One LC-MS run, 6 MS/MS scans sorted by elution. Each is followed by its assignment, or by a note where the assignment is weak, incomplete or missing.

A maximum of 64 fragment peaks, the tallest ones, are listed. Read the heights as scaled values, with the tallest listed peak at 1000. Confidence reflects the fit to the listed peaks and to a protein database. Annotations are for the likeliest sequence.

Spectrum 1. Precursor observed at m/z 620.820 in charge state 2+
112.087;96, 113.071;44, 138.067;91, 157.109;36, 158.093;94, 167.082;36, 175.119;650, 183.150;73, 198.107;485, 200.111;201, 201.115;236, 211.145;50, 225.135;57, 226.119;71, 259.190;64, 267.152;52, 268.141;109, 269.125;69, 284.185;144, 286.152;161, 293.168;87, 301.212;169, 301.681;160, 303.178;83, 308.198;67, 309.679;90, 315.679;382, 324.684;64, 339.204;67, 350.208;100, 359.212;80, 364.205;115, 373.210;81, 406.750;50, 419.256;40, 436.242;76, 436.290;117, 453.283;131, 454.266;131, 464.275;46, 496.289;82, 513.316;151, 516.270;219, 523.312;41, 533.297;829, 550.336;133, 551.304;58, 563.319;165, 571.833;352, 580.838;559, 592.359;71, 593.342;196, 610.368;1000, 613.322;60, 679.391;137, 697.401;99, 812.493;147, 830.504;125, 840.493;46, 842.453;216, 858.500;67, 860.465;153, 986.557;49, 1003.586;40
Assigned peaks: 112.09 = R-NH3 immonium, 157.11 = y1-H2O, 158.09 = y1-NH3, 175.12 = y1, 183.15 = int(PI-CO), 211.15 = int(PI), 286.15 = y2-NH3, 301.21 = b1, 303.18 = y2, 308.20 = int(PPI), 315.68 = b4-H3PO4++, 339.20 = int(PIQ), 364.21 = b5-H3PO4++, 464.28 = b2, 496.29 = y4-NH3, 513.32 = y4, 533.30 = b3-H3PO4, 571.83 = parent-H3PO4++, 593.34 = y5-NH3, 610.37 = y5, 679.39 = y6-H3PO4, 840.49 = b6-H3PO4, 842.45 = y7-H3PO4
First choice: [+144.1021]-RYS[+79.9663]PPIQR
Match confidence: very high, 99%
Other candidates: n/a
Theoretical neutral mass: 1239.6247 Da
Cleavages seen: 6 of 7
Taxon: Homo sapiens
Precursor neutral mass: 1239.625 Da

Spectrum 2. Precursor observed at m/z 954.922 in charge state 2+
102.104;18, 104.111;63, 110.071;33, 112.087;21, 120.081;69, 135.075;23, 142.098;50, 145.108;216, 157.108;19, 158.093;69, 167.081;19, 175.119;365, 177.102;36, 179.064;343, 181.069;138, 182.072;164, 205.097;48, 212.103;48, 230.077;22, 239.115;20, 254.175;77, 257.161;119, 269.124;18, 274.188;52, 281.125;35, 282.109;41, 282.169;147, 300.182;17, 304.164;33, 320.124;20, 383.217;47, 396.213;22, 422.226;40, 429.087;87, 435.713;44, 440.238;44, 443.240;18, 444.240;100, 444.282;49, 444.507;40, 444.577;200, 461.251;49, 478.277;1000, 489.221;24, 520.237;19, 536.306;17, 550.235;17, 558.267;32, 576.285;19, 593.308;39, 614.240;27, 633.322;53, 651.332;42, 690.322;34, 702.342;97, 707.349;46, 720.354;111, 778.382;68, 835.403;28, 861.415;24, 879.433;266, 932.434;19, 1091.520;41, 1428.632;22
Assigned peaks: 110.07 = H immonium, 112.09 = R-NH3 immonium, 120.08 = F immonium, 145.11 = intact tag, 157.11 = y1-H2O, 158.09 = y1-NH3, 175.12 = y1, 177.10 = int(GF-CO), 205.10 = int(GF), 212.10 = int(PN), 230.08 = int(ND), 254.18 = a1, 257.16 = y2-NH3, 269.12 = int(GPN), 274.19 = y2, 282.17 = b1, 304.16 = int(GFV), 320.12 = int(DGF), 383.22 = b2, 422.23 = b3-H2O, 440.24 = b3, 461.25 = y4-NH3, 478.28 = y4, 489.22 = y9-NH3++, 593.31 = y5, 614.24 = int(PDTAND), 633.32 = b5-H2O, 651.33 = b5, 690.32 = y6-NH3, 707.35 = y6, 720.35 = b6-H3PO4, 778.38 = y7, 861.42 = y8-H2O, 879.43 = y8, 932.43 = b8-H3PO4, 1091.52 = y10
First choice: [+144.1021]-HTGPNS[+79.9663]PDTANDGFVR
Match confidence: very high, 99%
Other candidates: n/a
Theoretical neutral mass: 1907.8285 Da
Cleavages seen: 12 of 15
Precursor neutral mass: 1907.829 Da

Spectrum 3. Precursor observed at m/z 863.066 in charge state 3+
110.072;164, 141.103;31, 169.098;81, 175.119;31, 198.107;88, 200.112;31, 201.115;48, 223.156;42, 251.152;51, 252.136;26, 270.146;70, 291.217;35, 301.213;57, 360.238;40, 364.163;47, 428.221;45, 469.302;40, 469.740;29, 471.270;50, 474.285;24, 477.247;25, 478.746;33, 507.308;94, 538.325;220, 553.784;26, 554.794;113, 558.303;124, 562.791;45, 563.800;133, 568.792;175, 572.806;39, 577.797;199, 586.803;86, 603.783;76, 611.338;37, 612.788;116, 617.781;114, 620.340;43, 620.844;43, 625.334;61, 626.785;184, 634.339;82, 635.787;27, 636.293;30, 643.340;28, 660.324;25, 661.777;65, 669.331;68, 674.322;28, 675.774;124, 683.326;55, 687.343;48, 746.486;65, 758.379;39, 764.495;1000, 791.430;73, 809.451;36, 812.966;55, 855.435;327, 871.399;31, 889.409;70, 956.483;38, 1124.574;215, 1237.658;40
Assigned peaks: 110.07 = H immonium, 175.12 = y1, 252.14 = int(PAT-H2O), 270.15 = int(PAT), 301.21 = b1, 364.16 = int(PEH), 428.22 = y8++, 469.30 = b3, 469.74 = y9-H2O++, 471.27 = y4, 477.25 = int(PEHL), 478.75 = y9++, 538.33 = b4-H3PO4, 553.78 = y11-H2O++, 558.30 = y5, 562.79 = y11++, 626.79 = b10-H3PO4++, 669.33 = y6-H2O, 675.77 = b10++, 683.33 = b11-H3PO4++, 687.34 = y6, 758.38 = y7, 855.44 = y8, 889.41 = b7-H3PO4, 956.48 = y9, 1124.57 = y11, 1237.66 = y12
First choice: [+144.1021]-RPAS[+79.9663]PSS[+79.9663]PEHLPATPAESPAQR
Match confidence: moderate, 70%
Other candidates: [+144.1021]-RPAS[+79.9663]PS[+79.9663]SPEHLPATPAESPAQR - very low, 25%
Positional isomers that this scan does not fully resolve.
Taxon: Homo sapiens
Precursor neutral mass: 2586.176 Da

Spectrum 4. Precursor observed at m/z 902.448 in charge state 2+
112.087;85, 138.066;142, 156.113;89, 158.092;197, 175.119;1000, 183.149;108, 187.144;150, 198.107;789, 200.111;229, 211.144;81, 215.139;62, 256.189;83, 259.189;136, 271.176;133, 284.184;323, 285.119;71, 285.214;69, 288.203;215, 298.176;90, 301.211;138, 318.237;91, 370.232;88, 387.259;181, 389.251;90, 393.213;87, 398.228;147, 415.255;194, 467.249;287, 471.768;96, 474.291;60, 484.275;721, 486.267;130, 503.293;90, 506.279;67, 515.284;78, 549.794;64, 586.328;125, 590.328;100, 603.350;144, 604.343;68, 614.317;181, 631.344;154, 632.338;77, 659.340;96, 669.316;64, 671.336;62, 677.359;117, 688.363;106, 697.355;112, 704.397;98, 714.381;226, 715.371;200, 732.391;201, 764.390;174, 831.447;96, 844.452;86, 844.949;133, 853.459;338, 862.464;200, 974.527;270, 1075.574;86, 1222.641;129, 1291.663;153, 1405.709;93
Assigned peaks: 112.09 = R-NH3 immonium, 158.09 = y1-NH3, 175.12 = y1, 183.15 = int(PL-CO), 187.14 = int(TI-CO), 211.14 = int(PL), 215.14 = int(TI), 271.18 = y2-NH3, 288.20 = y2, 298.18 = int(PLS), 301.21 = b1, 387.26 = a2, 389.25 = y3, 398.23 = b2-NH3, 415.26 = b2, 471.77 = b7-H3PO4++, 484.28 = b3-H3PO4, 486.27 = y4-NH3, 503.29 = y4, 515.28 = b8-H3PO4++, 590.33 = y5, 631.34 = b4-H3PO4, 632.34 = b4-H3PO4 isotope, 677.36 = y6, 732.39 = b5-H3PO4, 764.39 = y7, 853.46 = parent-H3PO4++, 974.53 = y9, 1075.57 = y10, 1222.64 = y11, 1291.66 = y12-H3PO4, 1405.71 = y13-H3PO4
First choice: [+144.1021]-RNS[+79.9663]FTPLSSSNTIR
Match confidence: high, 95%
Other candidates: n/a
Theoretical neutral mass: 1802.8798 Da
Cleavages seen: 12 of 13
Taxon: Homo sapiens
Precursor neutral mass: 1802.881 Da

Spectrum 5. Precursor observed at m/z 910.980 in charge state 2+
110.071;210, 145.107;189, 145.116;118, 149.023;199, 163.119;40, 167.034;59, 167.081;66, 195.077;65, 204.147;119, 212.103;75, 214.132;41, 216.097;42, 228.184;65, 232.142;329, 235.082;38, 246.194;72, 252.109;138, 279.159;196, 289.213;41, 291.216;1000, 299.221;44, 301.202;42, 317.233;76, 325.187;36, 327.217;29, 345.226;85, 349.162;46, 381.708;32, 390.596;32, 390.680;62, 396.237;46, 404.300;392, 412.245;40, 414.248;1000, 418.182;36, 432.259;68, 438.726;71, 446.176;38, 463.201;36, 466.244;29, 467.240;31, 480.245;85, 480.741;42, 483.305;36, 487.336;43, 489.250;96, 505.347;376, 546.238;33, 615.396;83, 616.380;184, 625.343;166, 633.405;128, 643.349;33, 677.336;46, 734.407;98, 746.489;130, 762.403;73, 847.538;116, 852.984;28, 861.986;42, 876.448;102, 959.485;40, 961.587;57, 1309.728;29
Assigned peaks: 110.07 = H immonium, 145.11 = intact tag, 204.15 = a1, 212.10 = int(PN), 216.10 = int(NT), 232.14 = b1, 252.11 = int(NH), 291.22 = y1, 317.23 = a2, 327.22 = b2-H2O, 345.23 = b2, 349.16 = int(PNH), 381.71 = b6-H3PO4++, 404.30 = y2, 414.25 = b3-H3PO4, 438.73 = b7-H3PO4++, 463.20 = int(PNHN), 466.24 = int(HNTL), 487.34 = y3-H2O, 489.25 = b8-H3PO4++, 505.35 = y3, 615.40 = y4-H2O, 616.38 = y4-NH3, 625.34 = b5-H3PO4, 633.41 = y4, 677.34 = int(PNHNTL), 746.49 = y5, 762.40 = b6-H3PO4, 847.54 = y6, 861.99 = parent-H3PO4++, 876.45 = b7-H3PO4, 961.59 = y7, 1309.73 = y10
First choice: [+144.1021]-SLS[+79.9663]PNHNTLQTLK[+144.1021]
Match confidence: very high, 99%
Other candidates: n/a
Theoretical neutral mass: 1819.9437 Da
Cleavages seen: 10 of 12
Taxon: Homo sapiens
Precursor neutral mass: 1819.945 Da

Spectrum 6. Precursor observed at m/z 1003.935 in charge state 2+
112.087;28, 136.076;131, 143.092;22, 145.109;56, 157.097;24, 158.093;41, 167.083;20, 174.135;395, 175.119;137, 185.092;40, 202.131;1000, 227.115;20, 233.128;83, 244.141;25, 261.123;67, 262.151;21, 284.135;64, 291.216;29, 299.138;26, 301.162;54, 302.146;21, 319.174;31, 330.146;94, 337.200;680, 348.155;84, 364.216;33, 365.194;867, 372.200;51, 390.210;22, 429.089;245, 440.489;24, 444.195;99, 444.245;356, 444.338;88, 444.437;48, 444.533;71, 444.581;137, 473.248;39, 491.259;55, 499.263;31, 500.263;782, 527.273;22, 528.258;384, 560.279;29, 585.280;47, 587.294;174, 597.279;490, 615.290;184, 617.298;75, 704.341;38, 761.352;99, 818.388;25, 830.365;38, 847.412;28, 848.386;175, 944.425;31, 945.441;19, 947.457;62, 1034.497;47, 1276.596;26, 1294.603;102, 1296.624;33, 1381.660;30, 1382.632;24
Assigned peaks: 112.09 = R-NH3 immonium, 136.08 = Y immonium, 145.11 = intact tag, 157.10 = int(SP-CO), 158.09 = y1-NH3, 167.08 = int(SP-H2O), 174.14 = a1, 175.12 = y1, 185.09 = int(SP), 202.13 = b1, 233.13 = int(PY-CO), 244.14 = y2-H2O, 261.12 = int(PY), 262.15 = y2, 301.16 = y3-H2O, 302.15 = y3-NH3, 319.17 = y3, 330.15 = int(YSP-H2O), 337.20 = a2, 348.16 = int(YSP), 365.19 = b2, 372.20 = y4-H2O, 390.21 = y4, 473.25 = y5-H2O, 491.26 = y5, 500.26 = a3, 528.26 = b3, 560.28 = y6-H3PO4, 587.29 = a4, 597.28 = b4-H2O, 615.29 = b4, 617.30 = y7-H3PO4, 761.35 = y9-H3PO4, 848.39 = y10-H3PO4, 944.43 = b7-H2O, 945.44 = b7-H2O isotope, 947.46 = y11-H3PO4, 1294.60 = y14-H3PO4
First choice: [+144.1021]-GYYSPYSVSGSGS[+79.9663]TAGSR
Match confidence: moderate, 80%
Other candidates: [+144.1021]-GYYSPYSVSGSGST[+79.9663]AGSR - very low, 10%
Positional isomers that this scan does not fully resolve.
Taxon: Homo sapiens
Precursor neutral mass: 2005.855 Da

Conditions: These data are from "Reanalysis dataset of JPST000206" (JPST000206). The sample was sourced from Homo sapiens. Experimental condition: strain: HCT116; material: cells; extract: IMAC phosphopeptide enrichment; itraq mix: metastatic clone (116, 117) and non-metastatic parent clone (114, 115). Proteins were digested with trypsin. Instrument used: LTQ Orbitrap Velos.